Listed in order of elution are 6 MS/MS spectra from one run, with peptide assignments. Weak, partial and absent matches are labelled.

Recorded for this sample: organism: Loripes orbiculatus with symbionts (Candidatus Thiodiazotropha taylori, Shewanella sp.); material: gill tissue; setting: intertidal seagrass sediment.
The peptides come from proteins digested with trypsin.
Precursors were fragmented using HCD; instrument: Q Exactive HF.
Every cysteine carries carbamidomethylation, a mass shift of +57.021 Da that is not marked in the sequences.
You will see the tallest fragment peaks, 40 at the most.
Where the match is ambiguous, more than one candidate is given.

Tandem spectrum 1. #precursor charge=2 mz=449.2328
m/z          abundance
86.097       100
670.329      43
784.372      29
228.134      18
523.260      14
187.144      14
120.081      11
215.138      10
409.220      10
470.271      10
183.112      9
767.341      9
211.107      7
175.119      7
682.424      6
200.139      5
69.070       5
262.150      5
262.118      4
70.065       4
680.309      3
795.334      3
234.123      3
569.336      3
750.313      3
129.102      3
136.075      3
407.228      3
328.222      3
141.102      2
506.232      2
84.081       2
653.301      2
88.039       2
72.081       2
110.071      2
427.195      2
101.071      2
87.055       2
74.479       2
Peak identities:
175.119  y1 +R
262.150  y2 +S
409.220  y3 +F
523.260  y4 +N
670.329  y5 +F
784.372  y6 +N
228.134  b2 +IN
506.232  y4-NH3
653.301  y5-NH3
767.341  y6-NH3
211.107  b2-NH3
200.139  a2
234.123  int. NF-CO
262.118  int. NF
86.097  imm(L/I)
87.055  imm(N)
120.081  imm(F)
Peptide: INFNFSR
Certainty: high
Modifications: none
Bond coverage: 6 of 6

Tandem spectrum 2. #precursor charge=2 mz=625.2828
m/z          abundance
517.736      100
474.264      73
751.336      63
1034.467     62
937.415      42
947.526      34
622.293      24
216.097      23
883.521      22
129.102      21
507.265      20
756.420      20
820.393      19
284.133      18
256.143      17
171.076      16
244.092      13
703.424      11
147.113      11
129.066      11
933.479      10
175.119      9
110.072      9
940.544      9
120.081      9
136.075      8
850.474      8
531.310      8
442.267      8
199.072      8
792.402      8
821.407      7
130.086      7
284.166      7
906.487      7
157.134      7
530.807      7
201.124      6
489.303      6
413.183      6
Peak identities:
175.119  y1 +R
507.265  y4 +FAN
622.293  y5 +D
751.336  y6 +E
937.415  y7 +W
1034.467  y8 +P
517.736  y8²⁺
216.097  b2 +TN
199.072  b2-NH3
413.183  int. PWE
120.081  imm(F)
Peptide: TNPWEDFANR
Certainty: high
Modifications: none
Bond coverage: 6 of 9

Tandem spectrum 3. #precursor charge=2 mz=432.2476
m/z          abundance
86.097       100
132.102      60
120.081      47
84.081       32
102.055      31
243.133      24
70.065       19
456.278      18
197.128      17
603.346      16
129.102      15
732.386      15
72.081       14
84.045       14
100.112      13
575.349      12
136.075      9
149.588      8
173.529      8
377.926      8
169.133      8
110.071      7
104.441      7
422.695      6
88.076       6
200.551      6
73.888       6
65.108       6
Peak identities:
132.102  y1 +L
456.278  b4
603.346  b5 +F
732.386  b6 +E
243.133  y2-H2O
72.081  imm(V)
84.045  imm(E-H2O)
84.081  imm(K-NH3)
86.097  imm(L/I)
102.055  imm(E)
120.081  imm(F)
Peptide: KLDVFEL
Certainty: low

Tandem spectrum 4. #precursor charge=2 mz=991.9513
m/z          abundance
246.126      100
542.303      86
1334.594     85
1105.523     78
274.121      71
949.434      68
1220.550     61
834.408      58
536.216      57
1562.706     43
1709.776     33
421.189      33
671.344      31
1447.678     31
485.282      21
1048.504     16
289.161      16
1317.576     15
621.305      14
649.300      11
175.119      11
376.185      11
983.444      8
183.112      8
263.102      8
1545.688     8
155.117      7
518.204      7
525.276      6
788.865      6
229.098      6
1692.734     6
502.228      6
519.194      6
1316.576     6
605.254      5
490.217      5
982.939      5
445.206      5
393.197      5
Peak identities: none
Peptide: no reliable match

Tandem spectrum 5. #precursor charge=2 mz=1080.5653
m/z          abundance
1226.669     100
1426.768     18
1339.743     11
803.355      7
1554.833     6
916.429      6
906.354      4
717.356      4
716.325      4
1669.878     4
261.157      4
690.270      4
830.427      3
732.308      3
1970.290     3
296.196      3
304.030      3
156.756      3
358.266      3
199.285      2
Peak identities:
717.356  y6
830.427  y7 +I
1226.669  y11
1339.743  y12 +I
1426.768  y13 +S
1554.833  y15 +GA
1669.878  y16 +D
261.157  b2 +IF
716.325  b7-H2O
803.355  b8-H2O
916.429  b9-H2O
Peptide: IFTEDGASIPVTVIEVEANR
Certainty: fairly high
Modifications: none
Bond coverage: 8 of 19

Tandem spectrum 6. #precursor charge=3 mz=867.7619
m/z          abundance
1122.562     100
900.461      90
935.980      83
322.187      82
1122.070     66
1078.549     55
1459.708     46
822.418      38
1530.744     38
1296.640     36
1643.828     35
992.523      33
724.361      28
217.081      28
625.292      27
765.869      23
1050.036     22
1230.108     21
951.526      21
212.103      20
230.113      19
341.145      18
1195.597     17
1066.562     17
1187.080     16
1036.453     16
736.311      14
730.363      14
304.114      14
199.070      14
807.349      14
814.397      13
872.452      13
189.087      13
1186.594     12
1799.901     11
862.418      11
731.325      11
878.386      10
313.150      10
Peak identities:
322.187  y2 +FR
625.292  y5 +STD
313.150  y5²⁺
724.361  y6 +V
951.526  y8 +KV
1066.562  y9 +D
1195.597  y10 +E
1296.640  y11 +T
1459.708  y12 +Y
730.363  y12²⁺
1530.744  y13 +A
765.869  y13²⁺
1643.828  y14 +L
822.418  y14²⁺
1799.901  y16 +GV
900.461  y16²⁺
935.980  y17²⁺ +A
992.523  y18²⁺ +L
1050.036  y19²⁺ +D
1078.549  y20²⁺ +G
1122.070  y21²⁺ +S
1186.594  y22²⁺ +E
1230.108  y23²⁺ +S
230.113  b3 +AAS
731.325  b8
212.103  b3-H2O
341.145  b4-H2O
189.087  int. ST
199.070  int. SE-H2O
217.081  int. SE
304.114  int. SES
1122.562  y21²⁺ 13C
Peptide: AASESGDLAGVLAYTEDKVVSTDFR
Certainty: high
Modifications: none
Bond coverage: 18 of 24